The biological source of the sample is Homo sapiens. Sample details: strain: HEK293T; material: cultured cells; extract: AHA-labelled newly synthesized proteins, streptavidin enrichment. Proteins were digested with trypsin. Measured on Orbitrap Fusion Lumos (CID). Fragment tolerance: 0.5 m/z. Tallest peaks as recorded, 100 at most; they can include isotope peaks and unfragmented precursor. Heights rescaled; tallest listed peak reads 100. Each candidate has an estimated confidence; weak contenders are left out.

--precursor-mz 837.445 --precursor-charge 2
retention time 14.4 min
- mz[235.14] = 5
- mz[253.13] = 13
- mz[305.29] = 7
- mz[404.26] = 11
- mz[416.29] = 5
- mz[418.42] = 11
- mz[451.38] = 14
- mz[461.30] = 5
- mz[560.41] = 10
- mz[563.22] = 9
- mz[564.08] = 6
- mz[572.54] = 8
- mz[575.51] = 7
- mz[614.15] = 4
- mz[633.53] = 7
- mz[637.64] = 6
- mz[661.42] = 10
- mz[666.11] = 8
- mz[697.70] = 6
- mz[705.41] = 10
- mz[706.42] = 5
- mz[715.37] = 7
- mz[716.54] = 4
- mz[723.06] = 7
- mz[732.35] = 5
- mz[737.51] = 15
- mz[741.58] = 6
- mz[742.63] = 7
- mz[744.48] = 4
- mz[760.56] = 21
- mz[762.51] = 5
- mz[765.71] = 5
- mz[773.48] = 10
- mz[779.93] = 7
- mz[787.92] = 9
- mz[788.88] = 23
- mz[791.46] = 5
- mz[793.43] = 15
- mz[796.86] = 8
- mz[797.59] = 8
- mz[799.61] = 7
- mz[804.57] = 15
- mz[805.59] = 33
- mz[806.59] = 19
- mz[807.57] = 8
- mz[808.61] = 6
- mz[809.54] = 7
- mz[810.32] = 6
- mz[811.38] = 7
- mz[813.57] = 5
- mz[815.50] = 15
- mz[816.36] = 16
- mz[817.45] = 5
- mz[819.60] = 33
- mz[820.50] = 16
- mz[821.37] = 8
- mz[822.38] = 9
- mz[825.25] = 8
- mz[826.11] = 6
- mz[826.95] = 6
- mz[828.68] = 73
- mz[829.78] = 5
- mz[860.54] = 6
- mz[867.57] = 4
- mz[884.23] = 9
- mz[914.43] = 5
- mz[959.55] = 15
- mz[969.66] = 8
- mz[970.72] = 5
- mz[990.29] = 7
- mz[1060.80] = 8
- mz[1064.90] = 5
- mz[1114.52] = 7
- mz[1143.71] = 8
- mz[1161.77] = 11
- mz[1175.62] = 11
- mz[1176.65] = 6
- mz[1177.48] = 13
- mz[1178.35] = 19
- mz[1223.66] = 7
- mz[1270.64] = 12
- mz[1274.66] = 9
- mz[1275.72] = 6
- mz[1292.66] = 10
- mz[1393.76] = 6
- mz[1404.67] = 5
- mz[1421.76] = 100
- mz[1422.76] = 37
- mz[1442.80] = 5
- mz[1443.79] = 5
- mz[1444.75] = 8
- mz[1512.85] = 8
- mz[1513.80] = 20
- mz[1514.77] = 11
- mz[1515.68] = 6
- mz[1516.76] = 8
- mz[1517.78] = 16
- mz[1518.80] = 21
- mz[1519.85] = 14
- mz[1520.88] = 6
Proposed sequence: (+304.21)-VGVTVAQTTMEPH - very high
Mods: a TMTpro tag on the N-terminus; Calculated monoisotopic mass: 1672.8779 Da; Explained intensity: 39%; Bond coverage: 11 of 12; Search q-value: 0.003; From protein: Glutamine--tRNA ligase (QARS1, P47897); Position in protein: 539-551; Observed mass: 1672.875 Da; Termini: one end was not made by the enzyme
Identified fragments: 253.13 y2 +PH, 614.15 y5 +TME, 715.37 y6 +T, 914.43 y8 +AQ, 1114.52 y10 +TV, 1270.64 y12 +GV, 404.26 b1 +(+304.21)-V, 461.30 b2 +G, 560.41 b3 +V, 661.42 b4 +T, 760.56 b5 +V, 959.55 b7 +AQ, 1161.77 b9 +TT, 1292.66 b10 +M, 1421.76 b11 +E, 1518.80 b12 +P, 235.14 y2-H2O, 742.63 b5-H2O, 813.57 b6-H2O, 1143.71 b9-H2O, 1274.66 b10-H2O, 1404.67 b11-NH3, 633.53 a4, 1393.76 a11, 828.68 precursor-H2O^2, 1422.76 b11 isotope, 1519.85 b12 isotope